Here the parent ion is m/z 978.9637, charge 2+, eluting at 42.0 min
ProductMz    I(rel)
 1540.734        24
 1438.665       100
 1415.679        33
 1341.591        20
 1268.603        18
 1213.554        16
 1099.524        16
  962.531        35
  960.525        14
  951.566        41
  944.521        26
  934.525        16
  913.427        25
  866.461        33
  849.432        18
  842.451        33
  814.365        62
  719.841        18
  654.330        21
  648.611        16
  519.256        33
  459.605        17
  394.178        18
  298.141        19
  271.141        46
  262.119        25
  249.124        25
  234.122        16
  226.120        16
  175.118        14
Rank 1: GVNFTPQNWVC(cam)FLC(cam)SK
Assignment confidence: 0.99
Modifications: carbamidomethylation on C11 and carbamidomethylation on C14
Chemical formula: C88H129N23O24S2
Monoisotopic mass: 1955.9022 Da
Explained intensity: 56%
Backbone bonds with an ion: 9 of 15
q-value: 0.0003
Precursor neutral mass: 1955.913 Da
Residues the ladder does not order: G1-N3, F4-T5, F12-L13, C14-K16
Labelled peaks:
* 394.178 = y3+
* 654.330 = y5+
* 814.365 = y6+
* 913.427 = y7+
* 1099.524 = y8+
* 1213.554 = y9+
* 1341.591 = y10+
* 1438.665 = y11+
* 719.841 = y11++
* 271.141 = b3+
* 519.256 = b5+
* 226.120 = int PQ
* 234.122 = int NF-CO
* 249.124 = int FT
* 262.119 = int NF

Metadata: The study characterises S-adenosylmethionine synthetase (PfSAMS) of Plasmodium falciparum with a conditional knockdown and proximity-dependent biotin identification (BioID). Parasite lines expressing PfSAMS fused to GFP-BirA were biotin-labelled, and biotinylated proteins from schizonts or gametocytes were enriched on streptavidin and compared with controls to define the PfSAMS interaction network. Sample conditions: organism: Plasmodium falciparum; strain: NF54; extract: streptavidin pull-down of biotinylated proteins; method: nanoLC-MS/MS Orbitrap Exploris 480 DDA positive mode. The protease here was trypsin. Frag. method: HCD.